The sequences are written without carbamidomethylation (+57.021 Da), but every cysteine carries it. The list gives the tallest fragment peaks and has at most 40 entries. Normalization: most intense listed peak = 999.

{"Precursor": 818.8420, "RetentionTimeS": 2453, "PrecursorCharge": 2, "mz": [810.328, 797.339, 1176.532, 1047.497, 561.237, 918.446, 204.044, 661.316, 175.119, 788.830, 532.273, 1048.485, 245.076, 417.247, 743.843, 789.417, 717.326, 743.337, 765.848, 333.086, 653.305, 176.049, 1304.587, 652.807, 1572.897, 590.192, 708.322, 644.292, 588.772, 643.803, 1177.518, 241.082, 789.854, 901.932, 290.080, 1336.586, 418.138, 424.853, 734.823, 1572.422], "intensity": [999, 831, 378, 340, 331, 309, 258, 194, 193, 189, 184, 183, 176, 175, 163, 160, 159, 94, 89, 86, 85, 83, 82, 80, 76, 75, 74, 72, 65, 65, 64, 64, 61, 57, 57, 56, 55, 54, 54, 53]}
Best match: (+43.01)-CEQEEEKEDLER 99%
Chemical formula: C63H101N19O30S | Monoisotopic mass: 1635.6682 Da | Share of listed intensity explained: 63% | From protein: Rab3 GTPase-activating protein catalytic subunit (RAB3GAP1, Q15042) | Protein's organism: Homo sapiens | Observed mass: 1635.669 Da
Fragment annotation: y1 = 175.119, a1 = 176.049, b1 = 204.044, internal ED = 245.076, b2 = 333.086, y3 = 417.247, y4 = 532.273, y9 2+ = 588.772, b4 = 590.192, y10-H2O 2+ = 643.803, y5-NH3 = 644.292, y10 2+ = 652.807, y10 2+ 13C = 653.305, y5 = 661.316, y11-H2O 2+ = 708.322, y11 2+ = 717.326, y6 = 789.417, precursor-NH3 2+ = 810.328, y7 = 918.446, y8 = 1047.497, y9 = 1176.532, y10 = 1304.587

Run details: The sample under study is from Homo sapiens. The sample: strain: NB4; material: cells; medium: RPMI-1640; method: label-free nanoLC-MS/MS, Q Exactive, Top10 HCD. Proteolysis: trypsin. Fragmentation type: HCD.